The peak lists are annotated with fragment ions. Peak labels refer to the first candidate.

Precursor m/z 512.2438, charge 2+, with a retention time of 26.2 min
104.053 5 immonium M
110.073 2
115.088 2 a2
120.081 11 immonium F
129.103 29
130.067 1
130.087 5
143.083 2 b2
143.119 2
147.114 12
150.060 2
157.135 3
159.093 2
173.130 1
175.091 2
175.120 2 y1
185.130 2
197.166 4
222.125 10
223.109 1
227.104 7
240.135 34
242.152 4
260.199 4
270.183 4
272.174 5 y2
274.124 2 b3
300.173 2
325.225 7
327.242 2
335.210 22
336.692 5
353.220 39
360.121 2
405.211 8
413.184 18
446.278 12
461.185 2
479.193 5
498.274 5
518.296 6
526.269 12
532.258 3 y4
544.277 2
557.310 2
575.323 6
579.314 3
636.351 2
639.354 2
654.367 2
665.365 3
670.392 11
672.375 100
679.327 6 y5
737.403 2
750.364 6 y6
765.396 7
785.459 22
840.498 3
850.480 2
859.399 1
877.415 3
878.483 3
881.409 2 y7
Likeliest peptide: AAMAFMEPR
Estimated probability: 90%
Modified residues: none
Chemical formula: C44H70N12O12S2
Precursor mass error: +5.2 ppm
Bond coverage: 6 of 8
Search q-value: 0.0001
Residues the ladder does not order: M6-E7

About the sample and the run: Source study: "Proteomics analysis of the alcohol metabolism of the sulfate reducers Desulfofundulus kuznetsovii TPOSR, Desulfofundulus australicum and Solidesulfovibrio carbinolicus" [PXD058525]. Sample conditions: material: cells; genotype: wild type; treatment: electron donor: methanol; dose: 20 mM; medium: sulfate basal medium with cobalt and vitamin B12; time: mid-exponential phase. Proteins were subjected to digestion with trypsin. The spectra come from Orbitrap Exploris 480, and fragmentation was by HCD.